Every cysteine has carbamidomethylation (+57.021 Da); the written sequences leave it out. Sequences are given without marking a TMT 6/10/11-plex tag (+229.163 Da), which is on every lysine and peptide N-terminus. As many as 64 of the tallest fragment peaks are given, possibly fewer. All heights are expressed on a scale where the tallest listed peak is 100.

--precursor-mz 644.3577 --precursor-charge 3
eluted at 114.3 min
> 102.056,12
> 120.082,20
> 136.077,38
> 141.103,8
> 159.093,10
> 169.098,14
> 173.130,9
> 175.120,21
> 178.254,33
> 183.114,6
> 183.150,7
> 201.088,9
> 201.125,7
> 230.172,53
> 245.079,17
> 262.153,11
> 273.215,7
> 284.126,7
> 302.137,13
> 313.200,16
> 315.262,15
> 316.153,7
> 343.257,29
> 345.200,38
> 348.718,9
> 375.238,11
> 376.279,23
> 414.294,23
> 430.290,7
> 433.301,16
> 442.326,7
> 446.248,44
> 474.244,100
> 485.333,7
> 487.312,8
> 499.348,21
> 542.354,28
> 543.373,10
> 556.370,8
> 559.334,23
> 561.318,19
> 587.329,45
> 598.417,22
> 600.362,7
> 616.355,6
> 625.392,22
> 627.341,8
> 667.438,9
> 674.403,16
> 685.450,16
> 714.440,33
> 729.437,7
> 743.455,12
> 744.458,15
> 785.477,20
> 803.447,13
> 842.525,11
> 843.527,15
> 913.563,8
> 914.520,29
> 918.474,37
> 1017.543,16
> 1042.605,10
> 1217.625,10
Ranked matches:
  IAQTAAEVDQ(+0.98)IWLSR | very high, 99%
Modified residues: deamidation on Q10; Formula: C83[13C]4H140N21[15N]O27; Matched intensity: 37%; Protein match: D-lactate dehydrogenase (Cytochrome) (Dhaf_4382, B8FVI5)
Explained peaks:
> 102.056,12 Imm-E
> 120.082,20 ?
> 136.077,38 ?
> 141.103,8 ?
> 159.093,10 Imm-W
> 169.098,14 ?
> 173.130,9 ?
> 175.120,21 y1
> 178.254,33 ?
> 183.114,6 ?
> 183.150,7 ?
> 201.088,9 ?
> 201.125,7 ?
> 230.172,53 tag ion
> 245.079,17 ?
> 262.153,11 y2
> 273.215,7 ?
> 284.126,7 ?
> 302.137,13 ?
> 313.200,16 ?
> 315.262,15 a1
> 316.153,7 ?
> 343.257,29 b1
> 345.200,38 ?
> 348.718,9 ?
> 375.238,11 y3
> 376.279,23 ?
> 414.294,23 b2
> 430.290,7 ?
> 433.301,16 ?
> 442.326,7 ?
> 446.248,44 ?
> 474.244,100 ?
> 485.333,7 ?
> 487.312,8 ?
> 499.348,21 ?
> 542.354,28 b3
> 543.373,10 ?
> 556.370,8 ?
> 559.334,23 ?
> 561.318,19 y4
> 587.329,45 ?
> 598.417,22 ?
> 600.362,7 ?
> 616.355,6 ?
> 625.392,22 b4-H2O
> 627.341,8 ?
> 667.438,9 ?
> 674.403,16 y5
> 685.450,16 ?
> 714.440,33 b5
> 729.437,7 ?
> 743.455,12 ?
> 744.458,15 ?
> 785.477,20 b6
> 803.447,13 y6
> 842.525,11 ?
> 843.527,15 ?
> 913.563,8 ?
> 914.520,29 b7
> 918.474,37 y7
> 1017.543,16 y8
> 1042.605,10 ?
> 1217.625,10 y10

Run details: The biological source of the sample is Desulfitobacterium hafniense DCB-2. Recorded for this sample: strain: DCB-2; material: cells; extract: OFF-Gel peptide fraction; fraction: 01. The proteins underwent trypsin digestion. Instrument = Orbitrap Fusion Lumos; fragmentation = HCD.